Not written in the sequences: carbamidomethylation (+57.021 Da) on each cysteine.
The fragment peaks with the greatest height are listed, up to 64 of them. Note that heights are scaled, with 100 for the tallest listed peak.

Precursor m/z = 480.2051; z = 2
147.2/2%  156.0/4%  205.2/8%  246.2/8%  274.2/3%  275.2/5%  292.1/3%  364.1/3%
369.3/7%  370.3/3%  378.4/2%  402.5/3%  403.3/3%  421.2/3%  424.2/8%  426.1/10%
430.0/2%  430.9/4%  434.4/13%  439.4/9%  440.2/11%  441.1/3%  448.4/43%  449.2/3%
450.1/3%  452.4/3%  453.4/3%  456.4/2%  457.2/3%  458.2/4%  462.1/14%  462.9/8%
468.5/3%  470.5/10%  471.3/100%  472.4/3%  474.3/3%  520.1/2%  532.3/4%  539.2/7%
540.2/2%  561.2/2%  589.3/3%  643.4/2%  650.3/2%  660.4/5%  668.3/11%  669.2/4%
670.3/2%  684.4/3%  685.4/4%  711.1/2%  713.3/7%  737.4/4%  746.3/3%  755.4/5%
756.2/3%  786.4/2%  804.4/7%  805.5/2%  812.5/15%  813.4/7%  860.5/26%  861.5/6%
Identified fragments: y(1) (156.0) | y(3) (440.2) | y(4) (539.2) | y(5) (668.3) | y(6) (755.4) | y(7) (812.5) | b(2) (205.2) | b(3) (292.1) | b(4) (421.2) | b(5) (520.1) | b(7) (804.4) | y(6)-H2O (737.4) | b(3)-H2O (274.2) | b(7)-H2O (786.4) | parent-H2O++ (471.3) | y(3) M+1 (441.1) | y(4) M+1 (540.2) | y(5) M+1 (669.2) | y(6) M+1 (756.2) | b(7) M+1 (805.5) | y(7) M+1 (813.4)
Putative IDs: {"M(ox)GSEVFHH": 0.99}
Chemical formula: C41H58N12O13S; Calculated monoisotopic mass: 958.3967 Da; Precursor mass error: -1.1 ppm; Intensity explained: 45%; Bond coverage: 6 of 7; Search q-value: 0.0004; Protein's organism: Escherichia coli; Order not shown by the fragments: F6-H7

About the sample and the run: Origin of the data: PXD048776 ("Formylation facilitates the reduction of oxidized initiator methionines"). Origin (species): Escherichia coli. Recorded for this sample: method: C18 nanoLC, Orbitrap Fusion Lumos, positive mode, DDA CID. Proteolysis was carried out with trypsin. How were the ions fragmented? By CID. Fragment tolerance: 0.5 m/z.